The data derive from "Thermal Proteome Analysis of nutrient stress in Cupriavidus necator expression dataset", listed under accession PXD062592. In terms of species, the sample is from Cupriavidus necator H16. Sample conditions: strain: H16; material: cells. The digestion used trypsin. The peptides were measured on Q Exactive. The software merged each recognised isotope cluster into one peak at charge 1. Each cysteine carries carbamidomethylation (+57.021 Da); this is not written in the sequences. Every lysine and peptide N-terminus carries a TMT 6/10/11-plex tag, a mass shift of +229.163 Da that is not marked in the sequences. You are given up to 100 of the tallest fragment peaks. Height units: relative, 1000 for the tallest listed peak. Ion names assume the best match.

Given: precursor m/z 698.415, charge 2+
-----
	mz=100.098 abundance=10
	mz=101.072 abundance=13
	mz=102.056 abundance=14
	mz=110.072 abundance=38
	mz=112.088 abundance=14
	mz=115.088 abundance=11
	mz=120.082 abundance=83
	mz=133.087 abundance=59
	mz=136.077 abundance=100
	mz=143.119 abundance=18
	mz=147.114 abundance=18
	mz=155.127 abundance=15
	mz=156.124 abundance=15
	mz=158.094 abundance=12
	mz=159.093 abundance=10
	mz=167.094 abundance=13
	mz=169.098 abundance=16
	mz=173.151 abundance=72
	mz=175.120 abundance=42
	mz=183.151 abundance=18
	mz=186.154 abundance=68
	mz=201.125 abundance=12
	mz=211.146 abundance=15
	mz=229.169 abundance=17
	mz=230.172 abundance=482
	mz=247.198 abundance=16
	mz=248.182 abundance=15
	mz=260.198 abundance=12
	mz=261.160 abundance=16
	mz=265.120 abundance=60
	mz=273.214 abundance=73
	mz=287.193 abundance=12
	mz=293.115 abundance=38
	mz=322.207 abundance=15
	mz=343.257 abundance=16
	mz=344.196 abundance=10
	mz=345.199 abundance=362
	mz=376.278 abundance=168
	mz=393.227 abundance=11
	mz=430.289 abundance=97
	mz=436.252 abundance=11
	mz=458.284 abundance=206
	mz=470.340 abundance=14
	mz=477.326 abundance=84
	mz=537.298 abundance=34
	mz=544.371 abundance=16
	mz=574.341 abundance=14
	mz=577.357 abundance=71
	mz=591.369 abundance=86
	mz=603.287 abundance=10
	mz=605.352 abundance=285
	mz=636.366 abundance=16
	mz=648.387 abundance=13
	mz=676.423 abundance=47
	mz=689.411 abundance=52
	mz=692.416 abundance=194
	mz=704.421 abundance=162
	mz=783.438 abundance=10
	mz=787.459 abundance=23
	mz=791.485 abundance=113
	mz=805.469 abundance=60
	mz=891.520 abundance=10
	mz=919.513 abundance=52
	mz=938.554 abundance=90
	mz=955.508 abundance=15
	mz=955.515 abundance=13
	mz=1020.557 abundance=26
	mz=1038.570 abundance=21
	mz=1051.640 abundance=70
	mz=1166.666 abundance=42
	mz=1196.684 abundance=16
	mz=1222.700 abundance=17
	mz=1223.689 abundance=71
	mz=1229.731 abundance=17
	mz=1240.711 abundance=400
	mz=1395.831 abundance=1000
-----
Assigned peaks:
120.08,immonium F
201.13,VT internal
230.17,cleaved tag
261.16,LF internal
345.20,b1
376.28,y1
430.29,a2
458.28,b2
477.33,y2
574.34,y3-NH3
577.36,a3
591.37,y3
605.35,b3
676.42,a4
689.41,parent-H2O^2
692.42,y4
704.42,b4
787.46,b5-H2O
791.49,y5
805.47,b5
891.52,a6
919.51,b6
938.55,y6
1020.56,b7
1051.64,y7
1395.83,parent
Best match: DLFVTNTK [0.99]
Modified residues: only the fixed ones
Molecular formula: C58[13C]8H108N12[15N]2O18
Monoisotopic mass: 1394.8175 Da
Matched intensity: 70%
Protein match: Enolase (eno, Q0KCE2)
Position in protein: 315-322
Taxon: Cupriavidus necator
Stretches of unproven order: none